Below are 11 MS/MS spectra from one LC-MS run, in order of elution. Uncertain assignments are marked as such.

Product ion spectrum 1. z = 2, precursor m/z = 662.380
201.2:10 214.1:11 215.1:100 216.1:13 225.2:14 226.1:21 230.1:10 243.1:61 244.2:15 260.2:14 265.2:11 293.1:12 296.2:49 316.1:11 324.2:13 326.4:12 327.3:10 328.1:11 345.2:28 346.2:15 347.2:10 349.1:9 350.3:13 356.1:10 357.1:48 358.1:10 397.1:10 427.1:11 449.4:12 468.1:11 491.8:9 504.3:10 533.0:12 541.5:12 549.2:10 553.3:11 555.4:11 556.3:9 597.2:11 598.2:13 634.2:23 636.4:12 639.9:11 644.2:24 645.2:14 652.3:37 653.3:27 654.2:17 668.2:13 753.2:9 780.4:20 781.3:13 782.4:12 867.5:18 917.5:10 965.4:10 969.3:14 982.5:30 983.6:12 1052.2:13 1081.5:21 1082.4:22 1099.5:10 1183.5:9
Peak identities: 260.2 -> y2 +LK, 357.1 -> y3 +P, 555.4 -> y4 +K(but), 652.3 -> y5 +P, 867.5 -> y7 +NT, 982.5 -> y8 +D, 491.8 -> y8²⁺, 1081.5 -> y9 +V, 541.5 -> y9²⁺, 243.1 -> b2 +EL, 225.2 -> b2-H2O, 324.2 -> b3-H2O, 553.3 -> b5-H2O, 215.1 -> a2, 358.1 -> y3 iso1, 983.6 -> y8 iso1
Likeliest peptide: ELVDNTPK(but)PLK
Certainty: fairly high
Modifications: butyrylation on K8
Monoisotopic mass: 1322.7446 Da

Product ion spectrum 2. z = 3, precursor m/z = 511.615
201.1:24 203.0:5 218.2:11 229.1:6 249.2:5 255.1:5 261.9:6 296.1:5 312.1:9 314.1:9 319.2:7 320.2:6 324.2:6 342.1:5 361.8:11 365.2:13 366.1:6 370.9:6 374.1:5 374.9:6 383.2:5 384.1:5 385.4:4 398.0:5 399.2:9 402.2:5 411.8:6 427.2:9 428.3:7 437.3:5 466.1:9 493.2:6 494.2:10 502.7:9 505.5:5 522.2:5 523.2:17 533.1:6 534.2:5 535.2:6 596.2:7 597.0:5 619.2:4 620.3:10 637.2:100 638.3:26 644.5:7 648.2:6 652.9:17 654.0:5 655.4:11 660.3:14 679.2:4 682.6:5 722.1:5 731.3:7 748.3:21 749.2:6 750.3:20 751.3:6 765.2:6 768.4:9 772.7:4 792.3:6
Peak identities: 218.2 -> y2 +AK, 365.2 -> y3 +F, 466.1 -> y4 +T, 523.2 -> y5 +G, 637.2 -> y6 +N, 765.2 -> y7 +Q, 652.9 -> y11²⁺, 229.1 -> b2 +EV, 342.1 -> b3 +L, 655.4 -> b5 +K(but)D, 768.4 -> b6 +I, 620.3 -> y6-NH3, 748.3 -> y7-NH3, 314.1 -> a3, 201.1 -> a2 or y2-NH3, 638.3 -> y6 iso1, 749.2 -> y7-NH3 iso1
Likeliest peptide: EVLK(but)DIQNGTFAK
Certainty: fairly high
Modifications: butyrylation on K4
Monoisotopic mass: 1531.8246 Da

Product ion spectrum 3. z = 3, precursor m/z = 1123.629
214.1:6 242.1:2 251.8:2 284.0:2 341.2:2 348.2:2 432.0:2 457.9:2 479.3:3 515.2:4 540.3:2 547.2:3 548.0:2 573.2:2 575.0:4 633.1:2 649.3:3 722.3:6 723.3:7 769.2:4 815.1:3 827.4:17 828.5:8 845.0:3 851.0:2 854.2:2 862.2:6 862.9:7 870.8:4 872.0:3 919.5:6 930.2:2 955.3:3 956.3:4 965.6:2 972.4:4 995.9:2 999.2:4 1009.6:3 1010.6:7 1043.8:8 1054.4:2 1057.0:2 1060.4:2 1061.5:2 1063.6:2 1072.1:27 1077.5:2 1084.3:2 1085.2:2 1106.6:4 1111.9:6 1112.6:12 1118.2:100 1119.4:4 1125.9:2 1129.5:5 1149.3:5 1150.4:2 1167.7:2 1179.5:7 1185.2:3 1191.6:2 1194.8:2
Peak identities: 827.4 -> y8, 1167.7 -> y11 +LVK, 1072.1 -> y20²⁺, 242.1 -> b2 +QL, 341.2 -> b3 +V, 649.3 -> b6 +NHG, 214.1 -> a2, 828.5 -> y8 iso1
Likeliest peptide: QLVNHGHILVDGSRVDIPSYLVKPGQTIGVR with an M+1 precursor
Certainty: very low

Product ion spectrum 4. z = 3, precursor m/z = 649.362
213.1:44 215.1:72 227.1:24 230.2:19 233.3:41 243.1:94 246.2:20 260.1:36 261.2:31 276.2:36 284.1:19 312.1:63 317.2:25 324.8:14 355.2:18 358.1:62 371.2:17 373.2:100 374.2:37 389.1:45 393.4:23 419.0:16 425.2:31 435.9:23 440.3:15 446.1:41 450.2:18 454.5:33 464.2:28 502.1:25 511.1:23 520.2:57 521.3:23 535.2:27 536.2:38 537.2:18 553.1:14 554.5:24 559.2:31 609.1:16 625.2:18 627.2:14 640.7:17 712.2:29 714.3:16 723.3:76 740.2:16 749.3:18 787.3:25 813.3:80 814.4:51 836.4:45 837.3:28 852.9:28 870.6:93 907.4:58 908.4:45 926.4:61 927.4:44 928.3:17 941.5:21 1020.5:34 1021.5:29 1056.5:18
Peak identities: 276.2 -> y2 +EK, 373.2 -> y3 +P, 520.2 -> y4 +F, 324.8 -> y5²⁺ +K, 749.3 -> y6 +T, 836.4 -> y7 +S, 419.0 -> y7²⁺, 907.4 -> y8 +A, 454.5 -> y8²⁺, 1020.5 -> y9 +L, 511.1 -> y9²⁺, 450.2 -> y12³⁺ +DVI, 723.3 -> y13²⁺ +P, 852.9 -> y15²⁺ +MK, 243.1 -> b2 +LE, 714.3 -> b6, 813.3 -> b7 +V, 926.4 -> b8 +I, 464.2 -> b8²⁺, 355.2 -> y3-H2O, 215.1 -> a2, 787.3 -> b14²⁺ or y14²⁺, 521.3 -> y4 iso1, 814.4 -> b7 iso1, 837.3 -> y7 iso1, 927.4 -> b8 iso1
Likeliest peptide: LEMKPDVILASTKFPEK
Certainty: high
Modifications: none
Monoisotopic mass: 1945.0594 Da
Peptide ends: one end was not made by the enzyme

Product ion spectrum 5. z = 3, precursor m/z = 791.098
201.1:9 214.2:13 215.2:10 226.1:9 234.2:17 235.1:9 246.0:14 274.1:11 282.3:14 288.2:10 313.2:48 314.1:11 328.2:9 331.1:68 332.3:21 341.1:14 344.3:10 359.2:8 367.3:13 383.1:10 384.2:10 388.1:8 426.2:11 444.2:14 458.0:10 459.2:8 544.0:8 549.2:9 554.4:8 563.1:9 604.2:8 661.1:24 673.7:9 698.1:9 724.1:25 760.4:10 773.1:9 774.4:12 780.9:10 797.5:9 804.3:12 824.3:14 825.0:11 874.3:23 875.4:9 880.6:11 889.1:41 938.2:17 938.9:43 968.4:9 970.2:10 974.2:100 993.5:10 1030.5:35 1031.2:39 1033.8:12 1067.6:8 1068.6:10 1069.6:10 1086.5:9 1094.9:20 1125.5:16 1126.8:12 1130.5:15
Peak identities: 331.1 -> y3 +PSK, 444.2 -> y4 +I, 604.2 -> y5 +C(cam), 661.1 -> y6 +G, 760.4 -> y7 +V, 874.3 -> y8 +N, 201.1 -> b2 +VT, 1068.6 -> b10, 1125.5 -> b11 +G, 1069.6 -> b20²⁺, 426.2 -> y4-H2O, 993.5 -> b9-H2O, 554.4 -> b11-H2O²⁺, 797.5 -> b7 or b15-H2O²⁺, 875.4 -> y8 iso1
Likeliest peptide: VTVVEK(but)ATLGGVC(cam)LNVGC(cam)IPSK
Certainty: medium

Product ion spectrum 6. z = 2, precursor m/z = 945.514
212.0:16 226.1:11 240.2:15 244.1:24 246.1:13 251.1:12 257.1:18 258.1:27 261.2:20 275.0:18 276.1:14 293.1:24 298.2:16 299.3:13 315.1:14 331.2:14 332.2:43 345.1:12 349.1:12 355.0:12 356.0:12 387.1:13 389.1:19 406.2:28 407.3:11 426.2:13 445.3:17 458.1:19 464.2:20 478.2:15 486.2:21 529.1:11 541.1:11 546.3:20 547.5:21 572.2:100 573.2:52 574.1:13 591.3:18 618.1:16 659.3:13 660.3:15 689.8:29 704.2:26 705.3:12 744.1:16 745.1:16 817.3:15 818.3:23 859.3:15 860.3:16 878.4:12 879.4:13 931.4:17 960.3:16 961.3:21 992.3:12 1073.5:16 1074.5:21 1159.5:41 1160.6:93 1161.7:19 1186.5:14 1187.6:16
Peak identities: 275.0 -> y2 +QK, 572.2 -> y5 +PSL, 744.1 -> y7 +GD, 859.3 -> y8 +N(deam), 960.3 -> y9 +T, 1073.5 -> y10 +L, 1186.5 -> y11 +L, 349.1 -> b3 +GKY, 478.2 -> b4 +E, 591.3 -> b5 +L, 704.2 -> b6 +L, 817.3 -> b7 +L, 257.1 -> y2-H2O, 258.1 -> y2-NH3, 458.1 -> y4-NH3, 331.2 -> b3-H2O, 332.2 -> b3-NH3, 705.3 -> b6 iso1
Likeliest peptide: GKYELLLLTN(deam)GDPSLQK
Certainty: fairly high
Alternative assignments: GKYELLLLTNGDPSLQ(deam)K (very low)
Localization is not certain.
Modifications: deamidation on N10
Monoisotopic mass: 1889.0146 Da

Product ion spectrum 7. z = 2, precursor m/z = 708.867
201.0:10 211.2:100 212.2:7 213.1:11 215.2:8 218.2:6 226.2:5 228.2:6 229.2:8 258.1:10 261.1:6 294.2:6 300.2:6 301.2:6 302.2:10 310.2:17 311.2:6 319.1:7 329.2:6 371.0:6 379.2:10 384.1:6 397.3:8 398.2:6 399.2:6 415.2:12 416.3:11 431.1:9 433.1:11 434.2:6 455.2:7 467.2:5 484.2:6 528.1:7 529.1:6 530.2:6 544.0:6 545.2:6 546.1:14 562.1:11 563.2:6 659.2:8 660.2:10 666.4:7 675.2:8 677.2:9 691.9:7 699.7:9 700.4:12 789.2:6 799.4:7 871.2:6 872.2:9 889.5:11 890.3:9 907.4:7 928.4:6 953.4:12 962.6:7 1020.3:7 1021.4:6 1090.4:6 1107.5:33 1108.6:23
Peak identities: 218.2 -> y2 +AK, 319.1 -> y3 +T, 433.1 -> y4 +N, 546.1 -> y5 +L, 677.2 -> y6 +M, 889.5 -> y8 +T(-h2o)E, 1020.3 -> y9 +M, 1107.5 -> y10 +S, 211.2 -> b2 +PL, 310.2 -> b3 +V, 397.3 -> b4 +S, 201.0 -> y2-NH3, 302.2 -> y3-NH3, 415.2 -> y4-H2O, 1090.4 -> y10-NH3, 379.2 -> b4-H2O, 660.2 -> y12²⁺ or y6-NH3, 699.7 -> parent-H2O²⁺, 1021.4 -> y9 iso1, 1108.6 -> y10 iso1
Likeliest peptide: PLVSMT(-h2o)EMLNTAK
Certainty: medium
Alternative assignments: PLVSMTE(-h2o)MLNTAK (very low)
Localization is not certain.

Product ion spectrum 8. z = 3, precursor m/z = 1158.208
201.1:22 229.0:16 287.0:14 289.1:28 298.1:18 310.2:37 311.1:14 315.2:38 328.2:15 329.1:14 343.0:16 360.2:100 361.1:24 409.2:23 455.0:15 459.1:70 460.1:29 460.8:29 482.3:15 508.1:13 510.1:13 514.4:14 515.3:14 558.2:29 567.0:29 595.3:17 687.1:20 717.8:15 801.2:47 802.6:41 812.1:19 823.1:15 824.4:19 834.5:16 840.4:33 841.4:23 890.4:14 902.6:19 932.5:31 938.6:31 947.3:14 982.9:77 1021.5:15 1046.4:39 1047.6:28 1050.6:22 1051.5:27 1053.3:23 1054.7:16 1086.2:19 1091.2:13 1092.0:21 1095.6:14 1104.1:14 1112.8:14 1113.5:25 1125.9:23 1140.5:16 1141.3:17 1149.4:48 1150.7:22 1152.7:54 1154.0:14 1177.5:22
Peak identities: 289.1 -> y2 +NR, 360.2 -> y3 +A, 459.1 -> y4 +V, 558.2 -> y5 +V, 687.1 -> y6 +E, 801.2 -> y7 +N, 932.5 -> y8 +M, 1046.4 -> y9 +N, 1177.5 -> y10 +M, 1112.8 -> y20²⁺, 840.4 -> b7, 1149.4 -> b10 +PLV, 717.8 -> b12²⁺ +VW, 1091.2 -> b20²⁺, 343.0 -> y3-NH3, 361.1 -> y3 iso1, 460.1 -> y4 iso1
Likeliest peptide: GKYDDNFPLVVWQTGSGTQSNMNMNEVVANR with an M+1 precursor
Certainty: medium

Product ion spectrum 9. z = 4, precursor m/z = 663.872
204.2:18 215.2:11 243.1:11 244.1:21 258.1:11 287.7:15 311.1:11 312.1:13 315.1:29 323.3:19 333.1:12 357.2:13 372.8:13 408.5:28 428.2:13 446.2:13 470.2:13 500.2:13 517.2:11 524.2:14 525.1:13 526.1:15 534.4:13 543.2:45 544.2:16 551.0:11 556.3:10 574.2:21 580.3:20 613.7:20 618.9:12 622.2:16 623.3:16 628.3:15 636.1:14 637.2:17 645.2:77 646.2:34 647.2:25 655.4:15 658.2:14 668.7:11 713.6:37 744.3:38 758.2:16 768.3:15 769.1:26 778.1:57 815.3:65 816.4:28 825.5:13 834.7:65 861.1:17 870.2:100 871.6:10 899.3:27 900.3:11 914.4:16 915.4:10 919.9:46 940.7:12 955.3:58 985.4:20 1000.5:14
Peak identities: 204.2 -> y2 +GK, 333.1 -> y3 +E, 543.2 -> y5 +PI, 871.6 -> y8 +ISK, 1000.5 -> y9 +E, 713.6 -> y12²⁺ +NLK(but), 778.1 -> y13²⁺ +E, 834.7 -> y14²⁺ +I, 870.2 -> y15²⁺ +A, 919.9 -> y16²⁺ +V, 955.3 -> y17²⁺ +A, 574.2 -> b5, 287.7 -> b5²⁺, 645.2 -> b6 +A, 323.3 -> b6²⁺, 744.3 -> b7 +V, 372.8 -> b7²⁺, 815.3 -> b8 +A, 914.4 -> b9 +V, 985.4 -> b10 +A, 315.1 -> y3-H2O, 428.2 -> b4-H2O or y4-H2O, 446.2 -> y4 or b4, 544.2 -> y5 iso1, 646.2 -> b6 iso1, 816.4 -> b8 iso1, 915.4 -> b9 iso1
Likeliest peptide: KGMEQAVAVAIENLK(but)EISKPIEGK
Certainty: medium

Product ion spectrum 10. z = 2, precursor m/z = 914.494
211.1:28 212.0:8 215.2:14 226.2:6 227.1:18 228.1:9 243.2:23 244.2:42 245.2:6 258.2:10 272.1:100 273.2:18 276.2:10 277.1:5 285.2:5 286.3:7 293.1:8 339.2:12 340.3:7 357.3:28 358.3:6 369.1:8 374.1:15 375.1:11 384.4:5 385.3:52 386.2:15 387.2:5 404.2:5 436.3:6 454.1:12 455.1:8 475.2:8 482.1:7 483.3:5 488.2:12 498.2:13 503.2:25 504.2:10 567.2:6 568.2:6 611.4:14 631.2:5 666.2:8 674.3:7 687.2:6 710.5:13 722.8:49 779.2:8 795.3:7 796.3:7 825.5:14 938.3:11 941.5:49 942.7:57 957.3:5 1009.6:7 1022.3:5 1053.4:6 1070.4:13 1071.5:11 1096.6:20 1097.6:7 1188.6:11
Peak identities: 276.2 -> y2 +EK, 488.2 -> y4 +LV, 674.3 -> y6 +AD, 941.5 -> y9 +PGL, 1070.4 -> y10 +E, 722.8 -> y13²⁺ +PIY, 779.2 -> y14²⁺ +I, 272.1 -> b3 +N(deam)GV, 385.3 -> b4 +I, 482.1 -> b5 +P, 258.2 -> y2-H2O, 1053.4 -> y10-NH3, 244.2 -> a3, 454.1 -> a5, 357.3 -> a4 or y3-H2O, 386.2 -> b4 iso1, 1071.5 -> y10 iso1
Likeliest peptide: N(deam)GVIPIYEPGLADLVEK
Certainty: fairly high
Modifications: deamidation on N1
Monoisotopic mass: 1826.9666 Da

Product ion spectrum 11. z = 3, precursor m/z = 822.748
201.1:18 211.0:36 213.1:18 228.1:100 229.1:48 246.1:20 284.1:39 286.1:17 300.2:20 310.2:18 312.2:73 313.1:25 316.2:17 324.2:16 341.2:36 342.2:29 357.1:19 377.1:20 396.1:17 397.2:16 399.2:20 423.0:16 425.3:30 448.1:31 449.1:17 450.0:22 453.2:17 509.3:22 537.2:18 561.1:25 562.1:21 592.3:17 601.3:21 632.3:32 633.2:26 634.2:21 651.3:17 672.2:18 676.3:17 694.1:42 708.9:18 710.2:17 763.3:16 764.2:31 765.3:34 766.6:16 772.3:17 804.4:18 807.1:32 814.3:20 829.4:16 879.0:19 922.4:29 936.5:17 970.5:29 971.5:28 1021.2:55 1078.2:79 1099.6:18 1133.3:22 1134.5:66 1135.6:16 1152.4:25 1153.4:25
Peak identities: none
Likeliest peptide: no reliable match

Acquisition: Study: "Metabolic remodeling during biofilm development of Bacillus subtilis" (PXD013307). The sample material stems from Bacillus subtilis subsp. subtilis NCIB 3610 = ATCC 6051 = DSM 10. Conditions of this sample: strain: NCIB 3610; material: pellicle biofilm cells; time: 28 h. Digestion protease: trypsin. The fragments were produced by HCD. MS2 resolution: low (0.5 m/z tolerance).